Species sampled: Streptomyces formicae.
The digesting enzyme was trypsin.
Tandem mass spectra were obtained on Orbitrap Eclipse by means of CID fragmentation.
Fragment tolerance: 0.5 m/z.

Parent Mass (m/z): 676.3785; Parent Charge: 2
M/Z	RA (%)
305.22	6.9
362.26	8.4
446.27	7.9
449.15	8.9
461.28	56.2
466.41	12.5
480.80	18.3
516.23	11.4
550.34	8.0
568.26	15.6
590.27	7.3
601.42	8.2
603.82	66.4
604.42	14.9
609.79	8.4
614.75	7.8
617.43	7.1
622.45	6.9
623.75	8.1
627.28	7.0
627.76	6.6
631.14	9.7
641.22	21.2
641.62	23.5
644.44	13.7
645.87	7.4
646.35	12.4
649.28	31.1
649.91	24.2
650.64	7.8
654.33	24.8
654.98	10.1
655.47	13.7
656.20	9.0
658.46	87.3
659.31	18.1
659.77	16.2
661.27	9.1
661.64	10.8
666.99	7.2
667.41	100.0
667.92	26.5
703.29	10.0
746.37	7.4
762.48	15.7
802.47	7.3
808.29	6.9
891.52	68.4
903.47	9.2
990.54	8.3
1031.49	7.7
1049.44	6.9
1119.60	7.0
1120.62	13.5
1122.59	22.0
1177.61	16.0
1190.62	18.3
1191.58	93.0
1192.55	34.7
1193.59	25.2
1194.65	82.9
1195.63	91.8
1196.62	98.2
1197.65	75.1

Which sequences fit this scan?
[TMTpro]-GSTVLESAAGR
ID confidence: secure

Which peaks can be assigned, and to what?
362.26 is b1; 449.15 is b2; 461.28 is y5; 550.34 is b3; 590.27 is y6; 649.28 is b4; 667.41 is precursor-H2O 2+; 703.29 is y7; 762.48 is b5; 802.47 is y8; 891.52 is b6; 903.47 is y9; 990.54 is y10; 1031.49 is b8-H2O; 1120.62 is b9; 1177.61 is b10

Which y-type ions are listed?
y5, y6, y7, y8, y9 and y10.